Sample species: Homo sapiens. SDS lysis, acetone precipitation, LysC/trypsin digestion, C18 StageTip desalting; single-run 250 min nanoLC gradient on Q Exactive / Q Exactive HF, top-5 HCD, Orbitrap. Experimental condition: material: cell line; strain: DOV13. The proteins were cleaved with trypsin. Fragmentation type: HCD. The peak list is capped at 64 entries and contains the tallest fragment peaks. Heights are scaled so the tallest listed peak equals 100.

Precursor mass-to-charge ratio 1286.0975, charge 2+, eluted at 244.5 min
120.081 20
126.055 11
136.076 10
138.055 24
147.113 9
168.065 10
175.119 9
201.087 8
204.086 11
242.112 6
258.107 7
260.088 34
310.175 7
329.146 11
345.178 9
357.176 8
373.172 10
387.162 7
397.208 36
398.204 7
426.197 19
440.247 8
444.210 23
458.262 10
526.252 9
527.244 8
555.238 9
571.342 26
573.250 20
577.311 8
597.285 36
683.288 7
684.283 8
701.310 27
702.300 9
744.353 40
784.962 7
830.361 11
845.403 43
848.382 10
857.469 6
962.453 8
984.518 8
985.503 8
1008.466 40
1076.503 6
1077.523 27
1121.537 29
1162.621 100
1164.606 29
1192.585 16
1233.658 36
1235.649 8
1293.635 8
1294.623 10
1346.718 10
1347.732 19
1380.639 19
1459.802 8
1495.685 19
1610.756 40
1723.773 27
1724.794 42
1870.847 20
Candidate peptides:
* SGDLAEQFLDDSTALYTFAESYK, almost certain
Modifications: none; Calculated monoisotopic mass: 2570.1700 Da; Precursor error: +4.0 ppm; Bonds covered: 18 of 22; From protein: Pleckstrin-2 (PLEK2, Q9NYT0); Location: 206-228; Taxon: Homo sapiens; Order not shown by the fragments: S1-D3, L9-D10, D11-S12
Peaks accounted for:
ion	m/z
Imm-F	120.08
Imm-Y	136.08
y1	147.11
internal AE	201.09
internal EQ	258.11
b3	260.09
y2	310.18
internal AEQ	329.15
a4	345.18
internal GDLA	357.18
b4	373.17
y3	397.21
b5-H2O	426.20
b5	444.21
y4	526.25
b6-H2O	555.24
b6	573.25
y5	597.29
b7-H2O	683.29
b7-NH3	684.28
b7	701.31
y6	744.35
b8-H2O	830.36
y7	845.40
b8	848.38
y8	1008.47
b10	1076.50
y9	1121.54
y10	1192.59
y11	1293.64
y13	1495.69
y16	1870.85